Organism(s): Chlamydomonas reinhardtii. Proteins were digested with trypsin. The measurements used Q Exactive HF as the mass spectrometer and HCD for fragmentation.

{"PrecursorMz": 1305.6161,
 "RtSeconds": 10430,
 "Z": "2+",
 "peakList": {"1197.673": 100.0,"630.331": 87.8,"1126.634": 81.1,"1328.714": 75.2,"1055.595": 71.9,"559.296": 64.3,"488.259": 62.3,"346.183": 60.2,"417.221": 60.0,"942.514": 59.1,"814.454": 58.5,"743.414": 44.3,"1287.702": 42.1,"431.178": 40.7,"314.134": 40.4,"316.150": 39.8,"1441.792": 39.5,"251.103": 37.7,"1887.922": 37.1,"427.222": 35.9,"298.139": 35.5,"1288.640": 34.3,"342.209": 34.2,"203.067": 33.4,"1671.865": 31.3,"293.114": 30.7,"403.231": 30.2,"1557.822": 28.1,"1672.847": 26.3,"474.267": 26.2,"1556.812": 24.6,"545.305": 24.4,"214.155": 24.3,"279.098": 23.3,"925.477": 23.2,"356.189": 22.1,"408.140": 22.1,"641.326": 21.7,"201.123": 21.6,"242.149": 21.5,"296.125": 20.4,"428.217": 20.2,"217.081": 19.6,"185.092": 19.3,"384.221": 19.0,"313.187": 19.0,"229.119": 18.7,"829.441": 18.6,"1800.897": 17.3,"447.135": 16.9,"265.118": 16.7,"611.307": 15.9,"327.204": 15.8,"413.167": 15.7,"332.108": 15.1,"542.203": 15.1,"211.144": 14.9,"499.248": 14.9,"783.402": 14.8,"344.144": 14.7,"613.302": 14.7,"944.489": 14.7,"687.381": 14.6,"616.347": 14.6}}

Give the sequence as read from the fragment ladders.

Precursor m/z = 1305.6161, charge = 2+, neutral mass = 2609.218 Da.

Reading the y ions from the C-terminus, with water plus a proton (19.018) as the start:
y(n) 346.183: +327.165 = residues not identified by this step
y(n) 417.221: +71.038 = A
y(n) 488.259: +71.038 = A
y(n) 559.296: +71.037 = A
y(n) 630.331: +71.035 = A
y(n) 743.414: +113.083 = L/I
y(n) 814.454: +71.040 = A
y(n) 942.514: +128.060 = Q
y(n) 1055.595: +113.081 = L/I
y(n) 1126.634: +71.039 = A
y(n) 1197.673: +71.039 = A
y(n) 1328.714: +131.041 = M
y(n) 1441.792: +113.078 = L/I
y(n) 1556.812: +115.020 = D
y(n) 1800.897: +244.085 = tentatively D + E, or M(+15.99) + P, order unknown
y(n) 1887.922: +87.025 = S
From the end of the y ladder to the whole peptide (MH+): 722.30 = residues not identified by this step

b ions: N-terminus first, starting mass one proton (1.007):
b2 203.067: +202.060 = tentatively A + M, or D + S, order unknown
b3 316.150: +113.083 = L/I
b4 431.178: +115.028 = D

Given the precursor mass, the b ion at 431.178 and the y ion at 1887.922 break bonds that are 292.13 apart: residues not identified by this step

Partial sequence: [gap 202.060]LD[gap 292.13]S[gap 244.085]DLMAALQALAAAA[gap 327.165]. Read L as L or I.

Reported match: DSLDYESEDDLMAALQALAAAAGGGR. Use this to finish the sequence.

202.060: DS, 202.059 by calculation
292.13: YE, 292.106 by calculation
244.085: ED, 244.070 by calculation
327.165: GGGR, 327.166 by calculation
Peptide mass: 2609.192 Da (calculated).

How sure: near certain
Fragment ions:
y14	1197.67
y8	630.33
y13	1126.63
y15	1328.71
y12	1055.60
y7	559.30
y6	488.26
y4	346.18
y5	417.22
y11	942.51
y10	814.45
y9	743.41
b4	431.18
b3	316.15
y16	1441.79
internal DY-CO	251.10
y20	1887.92
b3-H2O	298.14
b2	203.07
y18	1671.87
internal YE	293.11
y17 13C	1557.82
y17	1556.81
internal LQ-CO	214.16
internal DY	279.10
y11-NH3	925.48
internal DYE	408.14
internal SL	201.12
internal LQ	242.15
internal ES	217.08
internal ALQ	313.19
internal LD	229.12
y19	1800.90
internal SEDD	447.14
internal YE-CO	265.12
internal ALAA	327.20
b4-H2O	413.17
internal SED	332.11
internal DDL	344.14
y8-NH3	613.30